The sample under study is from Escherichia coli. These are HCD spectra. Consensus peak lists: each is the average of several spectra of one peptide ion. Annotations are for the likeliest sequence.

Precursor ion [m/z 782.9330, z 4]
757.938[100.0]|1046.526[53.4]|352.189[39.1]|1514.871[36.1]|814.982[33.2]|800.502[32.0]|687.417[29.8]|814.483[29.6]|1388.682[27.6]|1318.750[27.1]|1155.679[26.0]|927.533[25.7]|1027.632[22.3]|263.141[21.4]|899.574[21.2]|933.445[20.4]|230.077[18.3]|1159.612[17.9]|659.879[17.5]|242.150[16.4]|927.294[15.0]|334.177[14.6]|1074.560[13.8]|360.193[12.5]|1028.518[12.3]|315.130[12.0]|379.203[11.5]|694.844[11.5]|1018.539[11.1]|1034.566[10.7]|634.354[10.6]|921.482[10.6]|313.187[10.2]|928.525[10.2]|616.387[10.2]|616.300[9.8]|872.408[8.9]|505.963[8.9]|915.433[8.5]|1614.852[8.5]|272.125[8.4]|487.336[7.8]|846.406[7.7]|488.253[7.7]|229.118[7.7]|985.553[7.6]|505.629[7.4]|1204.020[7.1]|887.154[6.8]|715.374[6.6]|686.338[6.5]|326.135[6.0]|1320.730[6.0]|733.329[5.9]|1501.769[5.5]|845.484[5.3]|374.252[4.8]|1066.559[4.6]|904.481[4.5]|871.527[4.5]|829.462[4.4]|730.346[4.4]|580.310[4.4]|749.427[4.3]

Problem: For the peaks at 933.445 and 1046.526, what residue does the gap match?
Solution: The residue matching the gap of 113.081 is leucine or isoleucine (L/I), residue mass 113.084.

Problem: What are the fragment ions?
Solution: 374.252 (y3 +AKR); 487.336 (y4 +L); 687.417 (y6 +AE); 800.502 (y7 +L); 899.574 (y8 +V); 1027.632 (y9 +Q); 1155.679 (y10 +Q); 1318.750 (y11 +Y); 659.879 (y11 2+); 1514.871 (y13 +PV); 757.938 (y13 2+); 505.629 (y13 3+); 814.483 (y14 2+ +L); 985.553 (y17 2+ +NDI); 315.130 (b3 +GEQ); 733.329 (b6 +FDR); 846.406 (b7 +L); 933.445 (b8 +S); 1046.526 (b9 +L); 1159.612 (b10 +L); 580.310 (b10 2+); 1388.682 (b12 +ND); 694.844 (b12 2+); 1501.769 (b13 +I); 1614.852 (b14 +L); 749.427 (y13-NH3 2+); 915.433 (b8-H2O); 1028.518 (b9-H2O); 686.338 (b12-NH3 2+); 1018.539 (a9); 229.118 (DI internal); 230.077 (ND internal); 263.141 (VY internal); 360.193 (PVY internal); 488.253 (PVYQ internal); 715.374 (PVYQQV internal); 505.963 (y13 3+ isotope); 814.982 (y14 2+ isotope)

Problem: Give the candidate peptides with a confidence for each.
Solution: GEQFDRLSLLNDILPVYQQVLAELAKR (almost certain, 99%)

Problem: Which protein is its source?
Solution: 5-methyltetrahydropteroyltriglutamate--homocysteine methyltransferase (metE, P25665), residues 175 to 201.

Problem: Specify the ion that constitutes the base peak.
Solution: The ion y13 2+ accounts for m/z 757.938: the last 13 residues (PVYQQVLAELAKR), charge 2+.

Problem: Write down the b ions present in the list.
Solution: b3, b6, b7, b8, b9, b10, b12, b13 and b14.

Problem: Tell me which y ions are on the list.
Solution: y3, y4, y6, y7, y8, y9, y10, y11, y13, y14 and y17.